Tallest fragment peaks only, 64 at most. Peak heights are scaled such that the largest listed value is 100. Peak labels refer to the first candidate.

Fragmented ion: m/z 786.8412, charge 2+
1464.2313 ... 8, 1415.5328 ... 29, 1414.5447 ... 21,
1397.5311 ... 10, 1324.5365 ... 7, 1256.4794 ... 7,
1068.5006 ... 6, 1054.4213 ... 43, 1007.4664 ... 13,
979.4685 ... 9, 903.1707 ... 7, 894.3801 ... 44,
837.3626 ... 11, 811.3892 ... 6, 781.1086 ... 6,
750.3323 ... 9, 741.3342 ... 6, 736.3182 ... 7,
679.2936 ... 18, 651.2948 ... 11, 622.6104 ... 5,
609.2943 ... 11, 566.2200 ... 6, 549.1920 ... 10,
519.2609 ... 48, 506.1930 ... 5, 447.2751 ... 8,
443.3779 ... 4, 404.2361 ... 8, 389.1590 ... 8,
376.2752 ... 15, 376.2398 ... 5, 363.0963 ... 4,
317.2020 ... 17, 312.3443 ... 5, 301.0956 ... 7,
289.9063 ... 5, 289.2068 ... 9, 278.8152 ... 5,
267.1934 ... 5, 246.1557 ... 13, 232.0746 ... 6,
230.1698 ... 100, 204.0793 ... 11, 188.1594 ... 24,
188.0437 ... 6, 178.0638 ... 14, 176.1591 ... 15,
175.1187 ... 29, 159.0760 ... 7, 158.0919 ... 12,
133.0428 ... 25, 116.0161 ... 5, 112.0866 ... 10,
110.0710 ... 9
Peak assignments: 112.0866 is imm(R-17); 133.0428 is imm(C(cam)); 158.0919 is y1-17; 159.0760 is internal-AS; 175.1187 is y1; 204.0793 is internal-C[+57.0215]A-28; 230.1698 is whole tag; 232.0746 is internal-C[+57.0215]A; 246.1557 is y2; 289.2068 is a1; 317.2020 is b1; 363.0963 is internal-SDC[+57.0215]; 376.2398 is a2; 389.1590 is y3-17; 404.2361 is b2; 519.2609 is b3; 549.1920 is y4-17; 566.2200 is y4; 651.2948 is a4; 679.2936 is b4; 736.3182 is y6; 750.3323 is b5; 837.3626 is b6; 894.3801 is b7; 979.4685 is a8; 1007.4664 is b8; 1054.4213 is y9; 1256.4794 is y11
ID: [+229.1629]-SSDC[+57.0215]ASGLC[+57.0215]C[+57.0215]AR
Probability correct: 99%
Close rivals: none in contention
Modified residues: a TMT 6/10/11-plex tag on the N-terminus, carbamidomethylation on C4, carbamidomethylation on C9 and carbamidomethylation on C10
Intensity explained: 66%
Backbone bonds with an ion: 10 of 11
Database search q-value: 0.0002
From protein: Dickkopf-related protein 1 (DKK1, O94907)
Position in protein: 192-203
Order not shown by the fragments: none

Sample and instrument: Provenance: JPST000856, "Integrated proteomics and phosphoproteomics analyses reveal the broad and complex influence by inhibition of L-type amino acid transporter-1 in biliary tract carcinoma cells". The origin of the sample is Homo sapiens. Sample conditions: strain: KKU-100; material: biliary tract cancer cells; extract: whole proteome. The protein sample was treated with trypsin for digestion. Acquired on Q Exactive.